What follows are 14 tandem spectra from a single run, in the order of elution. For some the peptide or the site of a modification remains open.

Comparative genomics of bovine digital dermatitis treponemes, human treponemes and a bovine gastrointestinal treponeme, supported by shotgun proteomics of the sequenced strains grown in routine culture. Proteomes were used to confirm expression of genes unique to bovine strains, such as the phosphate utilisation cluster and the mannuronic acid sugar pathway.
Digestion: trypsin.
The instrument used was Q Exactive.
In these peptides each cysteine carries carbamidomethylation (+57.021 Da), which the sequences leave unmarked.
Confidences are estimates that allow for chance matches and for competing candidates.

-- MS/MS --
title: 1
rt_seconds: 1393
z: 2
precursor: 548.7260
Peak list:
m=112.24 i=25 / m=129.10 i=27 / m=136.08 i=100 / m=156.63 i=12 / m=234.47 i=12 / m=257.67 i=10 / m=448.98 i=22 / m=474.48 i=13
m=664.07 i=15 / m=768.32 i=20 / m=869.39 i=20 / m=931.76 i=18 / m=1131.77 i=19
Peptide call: unidentified
Measured neutral mass: 1095.437 Da

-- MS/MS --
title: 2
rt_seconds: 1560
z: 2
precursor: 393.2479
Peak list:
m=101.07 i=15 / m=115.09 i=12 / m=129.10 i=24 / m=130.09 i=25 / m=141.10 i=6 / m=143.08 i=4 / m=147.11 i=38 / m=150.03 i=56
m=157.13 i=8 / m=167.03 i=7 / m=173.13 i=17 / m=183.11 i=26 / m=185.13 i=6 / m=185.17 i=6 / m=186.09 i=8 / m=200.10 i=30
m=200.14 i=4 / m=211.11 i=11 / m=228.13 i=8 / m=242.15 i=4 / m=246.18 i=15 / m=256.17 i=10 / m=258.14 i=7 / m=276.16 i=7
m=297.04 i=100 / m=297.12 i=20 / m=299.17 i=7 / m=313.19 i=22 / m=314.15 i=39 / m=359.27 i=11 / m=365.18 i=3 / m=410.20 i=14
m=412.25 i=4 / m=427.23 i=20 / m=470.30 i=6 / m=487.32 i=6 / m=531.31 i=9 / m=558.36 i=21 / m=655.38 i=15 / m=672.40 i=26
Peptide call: LNAQLVK [0.95]
PTMs: none; Error: +0.7 ppm; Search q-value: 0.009; Measured neutral mass: 784.481 Da
Interpreted peaks:
  101.07 imm(Q)
  129.10 y1-H2O
  130.09 y1-NH3
  147.11 y1
  200.14 a2
  211.11 b2-NH3
  228.13 b2
  246.18 y2
  299.17 b3
  313.19 int(AQL)
  314.15 int(NAQ)
  359.27 y3
  410.20 b4-NH3
  412.25 int(AQLV)
  427.23 b4
  470.30 y4-NH3
  487.32 y4
  558.36 y5
  655.38 y6-NH3
  672.40 y6

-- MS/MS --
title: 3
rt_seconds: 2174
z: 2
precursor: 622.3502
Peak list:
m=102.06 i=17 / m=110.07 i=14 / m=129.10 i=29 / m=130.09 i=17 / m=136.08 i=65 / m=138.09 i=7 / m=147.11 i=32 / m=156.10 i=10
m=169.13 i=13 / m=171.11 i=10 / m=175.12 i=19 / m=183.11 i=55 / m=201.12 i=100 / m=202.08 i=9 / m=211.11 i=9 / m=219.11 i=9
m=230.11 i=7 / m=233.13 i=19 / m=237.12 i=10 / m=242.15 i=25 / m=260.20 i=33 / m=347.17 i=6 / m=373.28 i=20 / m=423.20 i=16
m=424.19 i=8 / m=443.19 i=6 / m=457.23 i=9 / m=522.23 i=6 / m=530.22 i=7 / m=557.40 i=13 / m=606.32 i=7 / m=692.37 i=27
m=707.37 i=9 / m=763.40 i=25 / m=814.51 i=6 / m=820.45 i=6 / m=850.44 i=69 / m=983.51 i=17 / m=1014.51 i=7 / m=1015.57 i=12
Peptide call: EVSNQEAIILK [0.95]
PTMs: none; Error: +3.1 ppm; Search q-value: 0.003; Measured neutral mass: 1242.686 Da
Interpreted peaks:
  102.06 a1
  129.10 y1-H2O
  130.09 y1-NH3
  147.11 y1
  201.12 a2
  211.11 b2-H2O
  260.20 y2
  373.28 y3
  443.19 int(NQEA)
  557.40 y5
  814.51 y7
  1015.57 y9

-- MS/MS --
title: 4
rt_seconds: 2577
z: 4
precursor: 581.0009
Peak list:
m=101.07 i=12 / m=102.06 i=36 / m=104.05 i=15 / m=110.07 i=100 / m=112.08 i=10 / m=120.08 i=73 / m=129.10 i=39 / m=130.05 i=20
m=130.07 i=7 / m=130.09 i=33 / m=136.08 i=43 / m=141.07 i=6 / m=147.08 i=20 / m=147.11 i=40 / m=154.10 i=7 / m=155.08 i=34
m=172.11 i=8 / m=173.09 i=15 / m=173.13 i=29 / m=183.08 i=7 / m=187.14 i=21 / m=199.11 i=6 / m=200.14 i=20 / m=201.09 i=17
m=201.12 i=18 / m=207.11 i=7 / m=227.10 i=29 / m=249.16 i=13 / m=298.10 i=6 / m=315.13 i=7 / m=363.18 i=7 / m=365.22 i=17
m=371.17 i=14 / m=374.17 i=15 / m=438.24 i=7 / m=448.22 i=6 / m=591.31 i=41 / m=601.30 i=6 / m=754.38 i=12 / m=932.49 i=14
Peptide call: QAAEGENHEWMHM[Oxidation]YPEFAK [0.30] / QAAEGENHEWM[Oxidation]HMYPEFAK [0.25]
Measured neutral mass: 2319.974 Da
Interpreted peaks, assuming the first:
  101.07 a1
  102.06 imm(E)
  104.05 imm(M)
  110.07 imm(H)
  120.08 imm(F)
  129.10 y1-H2O
  130.09 y1-NH3
  136.08 imm(Y)
  147.11 y1
  172.11 a2
  173.09 int(AE-CO)
  183.08 b2-NH3
  199.11 int(PE-CO)
  200.14 y2-H2O
  201.09 int(AE)
  201.12 y2-NH3
  227.10 int(PE)
  365.22 y3
  374.17 int(PEF)
  591.31 y5
  754.38 y6

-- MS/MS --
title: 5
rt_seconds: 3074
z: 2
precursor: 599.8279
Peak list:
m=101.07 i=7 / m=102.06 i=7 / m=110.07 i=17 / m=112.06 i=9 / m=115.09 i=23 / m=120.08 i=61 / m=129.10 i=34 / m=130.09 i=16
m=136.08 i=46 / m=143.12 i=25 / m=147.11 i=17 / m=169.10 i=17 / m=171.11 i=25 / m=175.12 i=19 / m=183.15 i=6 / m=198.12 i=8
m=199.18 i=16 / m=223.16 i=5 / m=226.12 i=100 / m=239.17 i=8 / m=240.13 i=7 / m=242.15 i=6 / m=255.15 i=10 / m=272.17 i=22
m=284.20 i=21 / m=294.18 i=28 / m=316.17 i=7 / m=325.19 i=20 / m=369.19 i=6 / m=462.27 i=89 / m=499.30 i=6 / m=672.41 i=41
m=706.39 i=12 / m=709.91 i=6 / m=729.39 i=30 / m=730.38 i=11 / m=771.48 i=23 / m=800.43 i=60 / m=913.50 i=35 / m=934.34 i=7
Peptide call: DSPQVPLPAFK [0.90]
PTMs: none; Error: +1.6 ppm; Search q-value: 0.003; Measured neutral mass: 1197.641 Da
Interpreted peaks:
  101.07 imm(Q)
  120.08 imm(F)
  129.10 y1-H2O
  130.09 y1-NH3
  147.11 y1
  294.18 y2
  316.17 int(PAF)
  325.19 int(PQV)
  462.27 y4
  672.41 y6
  771.48 y7
Probable second peptide in the scan: GLLLAETLNPR/2 at m/z 598.85, with b2 171.11, y1 175.12, y2 272.17, b3 284.20, y4 499.30, y6 729.39, y7 800.43, y8 913.50

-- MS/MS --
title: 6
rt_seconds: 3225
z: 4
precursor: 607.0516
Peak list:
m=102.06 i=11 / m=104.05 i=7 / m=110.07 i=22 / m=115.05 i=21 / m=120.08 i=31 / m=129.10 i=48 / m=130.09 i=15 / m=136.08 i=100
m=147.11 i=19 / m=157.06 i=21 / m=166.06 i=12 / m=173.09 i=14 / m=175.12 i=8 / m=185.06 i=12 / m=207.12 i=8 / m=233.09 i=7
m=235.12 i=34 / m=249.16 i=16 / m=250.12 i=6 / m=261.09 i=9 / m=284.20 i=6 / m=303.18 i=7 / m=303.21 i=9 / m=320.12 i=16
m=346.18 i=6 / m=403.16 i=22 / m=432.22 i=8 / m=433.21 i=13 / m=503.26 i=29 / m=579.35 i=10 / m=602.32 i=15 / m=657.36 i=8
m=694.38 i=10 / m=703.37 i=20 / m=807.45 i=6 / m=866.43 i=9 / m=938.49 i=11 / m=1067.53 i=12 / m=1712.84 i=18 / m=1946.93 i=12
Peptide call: no confident match
Measured neutral mass: 2424.177 Da
Some peaks fit a peptide that may have been co-isolated: AEDTMEEFYTVAEQR/3 at m/z 606.93, with y1 175.12, y2 303.18, y3 432.22, y4 503.26, y5 602.32, y6 703.37, y7 866.43

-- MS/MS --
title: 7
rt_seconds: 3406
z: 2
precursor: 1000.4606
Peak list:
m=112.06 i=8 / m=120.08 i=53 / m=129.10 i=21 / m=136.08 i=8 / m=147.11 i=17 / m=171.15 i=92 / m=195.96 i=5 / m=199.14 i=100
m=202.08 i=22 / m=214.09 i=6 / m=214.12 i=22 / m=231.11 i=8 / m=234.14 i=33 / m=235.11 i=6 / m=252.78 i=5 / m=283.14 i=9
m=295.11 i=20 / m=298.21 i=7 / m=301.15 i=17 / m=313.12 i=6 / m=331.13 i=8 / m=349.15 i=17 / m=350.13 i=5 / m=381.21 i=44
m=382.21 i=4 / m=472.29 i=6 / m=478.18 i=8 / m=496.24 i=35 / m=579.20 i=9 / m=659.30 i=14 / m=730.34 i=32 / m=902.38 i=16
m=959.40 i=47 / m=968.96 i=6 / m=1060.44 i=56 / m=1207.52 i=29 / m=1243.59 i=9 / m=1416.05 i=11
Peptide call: VVVNSFM[Oxidation]FTGGDAYDFSK [0.99]
PTMs: oxidation on M7; Error: +1.7 ppm; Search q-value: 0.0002; Measured neutral mass: 1998.907 Da
Interpreted peaks:
  120.08 imm(F)
  129.10 y1-H2O
  136.08 imm(Y)
  147.11 y1
  171.15 a2
  199.14 b2
  202.08 int(NS)
  214.12 int(VN)
  234.14 y2
  235.11 int(SF)
  283.14 int(VNS-H2O)
  295.11 int(FM[Oxidation])
  298.21 b3
  301.15 int(VNS)
  349.15 int(NSF)
  350.13 int(DAY)
  381.21 y3
  496.24 y4
  659.30 y5
  730.34 y6
  902.38 y8
  959.40 y9
  1060.44 y10
  1207.52 y11

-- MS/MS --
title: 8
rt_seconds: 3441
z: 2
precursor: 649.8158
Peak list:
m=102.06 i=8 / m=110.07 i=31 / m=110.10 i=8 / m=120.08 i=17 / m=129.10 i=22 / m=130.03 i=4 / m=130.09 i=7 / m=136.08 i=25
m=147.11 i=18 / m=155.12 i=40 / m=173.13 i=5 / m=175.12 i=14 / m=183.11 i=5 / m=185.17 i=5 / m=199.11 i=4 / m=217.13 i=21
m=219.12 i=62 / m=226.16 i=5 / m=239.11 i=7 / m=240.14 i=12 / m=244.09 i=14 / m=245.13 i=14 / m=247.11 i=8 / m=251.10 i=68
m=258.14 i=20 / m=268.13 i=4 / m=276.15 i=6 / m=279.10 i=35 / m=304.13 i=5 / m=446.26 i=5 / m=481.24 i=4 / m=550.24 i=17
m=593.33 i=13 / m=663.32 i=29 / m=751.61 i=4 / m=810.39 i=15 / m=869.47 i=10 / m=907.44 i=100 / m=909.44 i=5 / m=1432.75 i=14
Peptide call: DYIPFLCGSAR [0.95]
PTMs: only the fixed ones; Error: +3.5 ppm; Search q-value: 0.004; Measured neutral mass: 1297.617 Da
Interpreted peaks:
  120.08 imm(F)
  136.08 imm(Y)
  175.12 y1
  217.13 int(PF-CO)
  245.13 int(PF)
  251.10 a2
  279.10 b2
  550.24 y5
  663.32 y6
  810.39 y7
  907.44 y8
Probable second peptide in the scan: M[Oxidation]VGTLPDTHLYIFGIEK/3 at m/z 650.67, with y1 147.11, b2 247.11, y2 276.15, b3 304.13, y4 446.26, y5 593.33, y12 1432.75

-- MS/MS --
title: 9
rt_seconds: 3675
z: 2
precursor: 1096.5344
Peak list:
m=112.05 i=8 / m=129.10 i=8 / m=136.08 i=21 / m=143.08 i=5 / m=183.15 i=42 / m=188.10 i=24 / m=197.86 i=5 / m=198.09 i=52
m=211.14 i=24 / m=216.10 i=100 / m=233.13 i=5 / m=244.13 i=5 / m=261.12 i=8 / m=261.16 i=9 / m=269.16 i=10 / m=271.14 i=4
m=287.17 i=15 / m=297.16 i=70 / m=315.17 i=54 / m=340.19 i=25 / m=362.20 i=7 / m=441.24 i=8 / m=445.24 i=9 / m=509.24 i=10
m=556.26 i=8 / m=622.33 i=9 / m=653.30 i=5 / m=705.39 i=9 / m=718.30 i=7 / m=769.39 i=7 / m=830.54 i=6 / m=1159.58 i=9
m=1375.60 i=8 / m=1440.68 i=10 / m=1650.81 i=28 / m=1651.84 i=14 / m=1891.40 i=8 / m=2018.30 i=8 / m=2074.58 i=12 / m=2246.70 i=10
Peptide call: NTVYPIETDGGYLFLM[Oxidation]TNK [0.90]
PTMs: oxidation on M16; Error: +1.6 ppm; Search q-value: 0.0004; Measured neutral mass: 2191.054 Da
Interpreted peaks:
  129.10 y1-H2O
  136.08 imm(Y)
  183.15 int(PI-CO)
  188.10 a2
  198.09 b2-H2O
  211.14 int(PI)
  216.10 b2
  233.13 int(YP-CO)
  244.13 y2-NH3
  261.12 int(YP)
  261.16 y2
  287.17 a3
  297.16 b3-H2O
  315.17 b3
  340.19 int(PIE)
  362.20 y3
  441.24 int(PIET)
  445.24 y4-CH4SO
  509.24 y4
  556.26 int(PIETD)
  622.33 y5
  705.39 y6-CH4SO
  769.39 y6
  1159.58 y10

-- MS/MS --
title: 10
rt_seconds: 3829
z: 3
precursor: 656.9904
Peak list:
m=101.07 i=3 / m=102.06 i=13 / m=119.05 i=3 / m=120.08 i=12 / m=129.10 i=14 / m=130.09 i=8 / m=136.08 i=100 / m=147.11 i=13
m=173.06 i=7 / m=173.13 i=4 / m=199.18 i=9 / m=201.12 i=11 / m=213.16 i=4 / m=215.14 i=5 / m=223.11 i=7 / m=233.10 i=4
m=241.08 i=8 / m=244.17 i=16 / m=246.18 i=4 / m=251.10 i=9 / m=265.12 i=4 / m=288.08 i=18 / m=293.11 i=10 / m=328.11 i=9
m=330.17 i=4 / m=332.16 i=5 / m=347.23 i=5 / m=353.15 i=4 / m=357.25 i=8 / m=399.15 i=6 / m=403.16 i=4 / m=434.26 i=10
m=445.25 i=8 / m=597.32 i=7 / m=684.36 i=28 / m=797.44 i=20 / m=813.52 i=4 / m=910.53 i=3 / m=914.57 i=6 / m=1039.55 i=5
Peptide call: not identified
Measured neutral mass: 1967.949 Da
Some peaks fit a peptide that may have been co-isolated: EESAYSVYEIISYSTVK/3 at m/z 656.66, with y1 147.11, y2 246.18, y3 347.23, y4 434.26, y5 597.32, y6 684.36, y7 797.44, y8 910.53

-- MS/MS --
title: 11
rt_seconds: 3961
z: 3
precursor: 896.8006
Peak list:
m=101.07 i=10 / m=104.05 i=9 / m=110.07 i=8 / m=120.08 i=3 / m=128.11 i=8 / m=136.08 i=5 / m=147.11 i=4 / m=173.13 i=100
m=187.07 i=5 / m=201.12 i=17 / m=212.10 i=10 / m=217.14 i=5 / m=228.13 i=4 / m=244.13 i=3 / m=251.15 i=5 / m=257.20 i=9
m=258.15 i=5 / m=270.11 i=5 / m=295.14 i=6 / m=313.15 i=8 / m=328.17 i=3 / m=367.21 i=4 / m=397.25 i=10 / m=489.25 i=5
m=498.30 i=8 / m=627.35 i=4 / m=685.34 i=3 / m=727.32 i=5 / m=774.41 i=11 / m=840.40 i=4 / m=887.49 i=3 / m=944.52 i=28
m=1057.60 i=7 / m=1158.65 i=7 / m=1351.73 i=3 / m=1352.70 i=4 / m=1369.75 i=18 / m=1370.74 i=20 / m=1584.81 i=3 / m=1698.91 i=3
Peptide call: none found
Measured neutral mass: 2687.380 Da
Some peaks fit a peptide that may have been co-isolated: TVGEDTAALMLTNPNTLGLFETHIK/3 at m/z 896.13, with y1 147.11, b2 201.12, b3 258.15, y3 397.25, y4 498.30, y5 627.35, y6 774.41, y7 887.49, y8 944.52, y9 1057.60, y10 1158.65, y12 1369.75

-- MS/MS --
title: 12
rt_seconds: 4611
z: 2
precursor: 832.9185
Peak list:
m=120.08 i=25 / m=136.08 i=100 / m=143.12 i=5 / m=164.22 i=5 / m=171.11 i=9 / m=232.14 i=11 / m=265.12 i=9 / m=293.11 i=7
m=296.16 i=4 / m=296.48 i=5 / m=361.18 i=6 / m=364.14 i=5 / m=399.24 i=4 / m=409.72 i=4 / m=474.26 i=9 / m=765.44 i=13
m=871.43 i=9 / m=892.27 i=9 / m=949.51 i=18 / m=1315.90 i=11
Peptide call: [Gln->pyro-Glu]-QLAYEQTLNFIEGR [0.90]
PTMs: cyclisation to pyroglutamate on the N-terminus; Error: +1.1 ppm; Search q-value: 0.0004; Measured neutral mass: 1663.822 Da
Interpreted peaks:
  120.08 imm(F)
  136.08 imm(Y)
  232.14 y2
  265.12 int(YE-CO)
  293.11 int(YE)
  296.16 b3
  361.18 y3
  474.26 y4
  949.51 y8

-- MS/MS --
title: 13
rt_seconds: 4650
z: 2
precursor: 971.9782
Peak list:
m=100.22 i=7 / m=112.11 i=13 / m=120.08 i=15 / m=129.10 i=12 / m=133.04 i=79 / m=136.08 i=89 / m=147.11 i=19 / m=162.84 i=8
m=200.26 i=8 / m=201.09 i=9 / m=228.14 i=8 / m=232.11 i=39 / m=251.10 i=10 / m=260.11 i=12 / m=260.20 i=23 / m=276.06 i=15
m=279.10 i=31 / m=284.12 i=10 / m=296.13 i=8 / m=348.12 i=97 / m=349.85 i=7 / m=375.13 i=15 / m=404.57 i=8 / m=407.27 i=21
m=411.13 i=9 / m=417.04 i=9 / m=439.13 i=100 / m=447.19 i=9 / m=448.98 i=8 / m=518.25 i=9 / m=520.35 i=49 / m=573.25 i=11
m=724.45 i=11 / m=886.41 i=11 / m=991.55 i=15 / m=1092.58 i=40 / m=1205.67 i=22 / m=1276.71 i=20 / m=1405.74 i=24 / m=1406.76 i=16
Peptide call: YDCVEALTENLDLFLK [0.99]
PTMs: only the fixed ones; Error: +1.3 ppm; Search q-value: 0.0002; Measured neutral mass: 1941.942 Da
Interpreted peaks:
  120.08 imm(F)
  129.10 y1-H2O
  133.04 imm(C(cam))
  136.08 imm(Y)
  147.11 y1
  201.09 int(EA)
  228.14 int(NL)
  232.11 int(CV-CO)
  251.10 a2
  260.11 int(CV)
  260.20 y2
  276.06 int(DC)
  279.10 b2
  375.13 int(DCV)
  407.27 y3
  411.13 a3
  439.13 b3
  520.35 y4
  991.55 y8
  1092.58 y9
  1205.67 y10
  1276.71 y11
  1405.74 y12

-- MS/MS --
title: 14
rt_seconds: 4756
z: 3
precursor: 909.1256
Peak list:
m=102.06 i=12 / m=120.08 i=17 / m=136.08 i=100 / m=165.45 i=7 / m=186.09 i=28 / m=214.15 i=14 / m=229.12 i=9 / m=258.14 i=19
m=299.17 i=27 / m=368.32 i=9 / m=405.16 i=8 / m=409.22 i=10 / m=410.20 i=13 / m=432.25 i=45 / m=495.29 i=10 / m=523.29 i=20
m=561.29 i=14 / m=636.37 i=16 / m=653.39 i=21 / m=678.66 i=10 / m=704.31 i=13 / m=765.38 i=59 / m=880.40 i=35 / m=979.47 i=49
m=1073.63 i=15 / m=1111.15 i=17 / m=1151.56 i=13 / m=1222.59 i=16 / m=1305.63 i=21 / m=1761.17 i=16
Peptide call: QIGQILSSEGYEVVATAVDGFEGVEK [0.90]
PTMs: none; Error: +2.0 ppm; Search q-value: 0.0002; Measured neutral mass: 2724.355 Da
Interpreted peaks:
  102.06 imm(E)
  120.08 imm(F)
  136.08 imm(Y)
  186.09 int(GQ)
  214.15 a2
  229.12 int(EV)
  258.14 y2-H2O
  299.17 b3
  409.22 b4-H2O
  410.20 b4-NH3
  432.25 y4
  523.29 b5-NH3
  561.29 y5
  636.37 b6-NH3
  653.39 b6
  765.38 y7
  880.40 y8
  979.47 y9
  1151.56 y11
  1222.59 y12
  1305.63 b12